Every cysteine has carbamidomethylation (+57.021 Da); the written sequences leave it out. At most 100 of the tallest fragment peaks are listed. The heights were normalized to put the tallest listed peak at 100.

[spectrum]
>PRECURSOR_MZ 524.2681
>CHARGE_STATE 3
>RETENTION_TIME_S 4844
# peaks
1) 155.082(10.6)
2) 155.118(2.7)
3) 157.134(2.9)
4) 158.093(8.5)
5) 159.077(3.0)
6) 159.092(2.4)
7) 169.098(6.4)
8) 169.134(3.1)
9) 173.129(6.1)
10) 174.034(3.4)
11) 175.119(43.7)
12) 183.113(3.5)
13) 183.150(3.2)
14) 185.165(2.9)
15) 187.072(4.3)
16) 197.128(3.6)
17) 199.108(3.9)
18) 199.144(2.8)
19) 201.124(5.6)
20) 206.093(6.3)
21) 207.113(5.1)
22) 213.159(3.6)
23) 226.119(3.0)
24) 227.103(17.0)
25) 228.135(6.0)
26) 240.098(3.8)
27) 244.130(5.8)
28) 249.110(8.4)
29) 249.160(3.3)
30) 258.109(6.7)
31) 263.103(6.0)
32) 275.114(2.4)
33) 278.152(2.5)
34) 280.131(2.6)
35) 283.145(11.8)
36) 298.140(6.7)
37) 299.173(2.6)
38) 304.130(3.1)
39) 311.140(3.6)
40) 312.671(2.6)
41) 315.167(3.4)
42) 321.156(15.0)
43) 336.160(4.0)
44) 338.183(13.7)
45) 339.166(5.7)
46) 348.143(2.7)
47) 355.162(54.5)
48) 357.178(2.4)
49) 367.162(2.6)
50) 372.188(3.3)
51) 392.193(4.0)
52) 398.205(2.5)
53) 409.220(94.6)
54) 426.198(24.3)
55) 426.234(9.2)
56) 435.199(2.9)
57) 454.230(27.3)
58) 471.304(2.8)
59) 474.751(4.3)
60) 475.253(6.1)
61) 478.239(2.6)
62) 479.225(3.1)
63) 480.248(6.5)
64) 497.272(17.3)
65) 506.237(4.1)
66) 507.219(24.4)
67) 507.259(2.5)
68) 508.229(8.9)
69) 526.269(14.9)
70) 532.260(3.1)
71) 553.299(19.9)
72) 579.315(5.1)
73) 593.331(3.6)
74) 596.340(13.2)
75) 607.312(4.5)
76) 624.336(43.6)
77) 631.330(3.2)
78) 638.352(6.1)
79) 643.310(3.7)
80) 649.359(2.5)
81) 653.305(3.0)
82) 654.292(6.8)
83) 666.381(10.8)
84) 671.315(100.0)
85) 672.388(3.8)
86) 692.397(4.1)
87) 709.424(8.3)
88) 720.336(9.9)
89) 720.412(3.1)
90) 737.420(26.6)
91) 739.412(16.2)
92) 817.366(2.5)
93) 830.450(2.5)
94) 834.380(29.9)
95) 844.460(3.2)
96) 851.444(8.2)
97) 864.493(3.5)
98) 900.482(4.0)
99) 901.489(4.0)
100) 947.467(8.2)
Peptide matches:
1) APEQVVLYFN(deam)AYR, probability 98%
Calculated monoisotopic mass: 1569.7827 Da; Precursor mass error: -0.2 ppm; Explained intensity: 72%; From protein: Flagellar associated protein (CHLRE_02g081050v5, A0A2K3E0J7); Order not fixed by the main ion series: A1-P2, F9-N10
Marked peaks: y_1-NH3+ = 158.09 | internal-N(deam)A-CO = 159.08 | b_2+ = 169.10 | y_1+ = 175.12 | internal-VL-CO = 185.17 | internal-N(deam)A = 187.07 | internal-PE-CO = 199.11 | internal-VV = 199.14 | internal-VL = 213.16 | internal-PE = 227.10 | internal-QV = 228.14 | internal-EQ-H2O = 240.10 | internal-EQ = 258.11 | internal-FN(deam) = 263.10 | b_3-H2O+ = 280.13 | internal-YF-CO = 283.15 | b_3+ = 298.14 | internal-YF = 311.14 | y_2-NH3+ = 321.16 | y_5++ = 336.16 | y_2+ = 338.18 | internal-EQV-H2O = 339.17 | internal-PEQ = 355.16 | internal-EQV = 357.18 | y_3-NH3+ = 392.19 | a_4+ = 398.21 | y_3+ = 409.22 | b_4+ = 426.20 | internal-PEQV = 454.23 | y_4-H2O+ = 506.24 | y_4-NH3+ = 507.22 | b_5-H2O+ = 507.26 | internal-PEQVV = 553.30 | a_6+ = 596.34 | b_6-NH3+ = 607.31 | b_6+ = 624.34 | y_5-NH3+ = 654.29 | internal-PEQVVL = 666.38 | y_5+ = 671.32 | a_7+ = 709.42 | b_7+ = 737.42 | y_6+ = 834.38 | b_8+ = 900.48 | b_8+ isotope = 901.49 | y_7+ = 947.47

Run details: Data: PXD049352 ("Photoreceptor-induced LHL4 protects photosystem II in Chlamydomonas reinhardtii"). Source organism: Chlamydomonas reinhardtii. Digestion of the proteins employed trypsin. Source instrument: Orbitrap Exploris 480.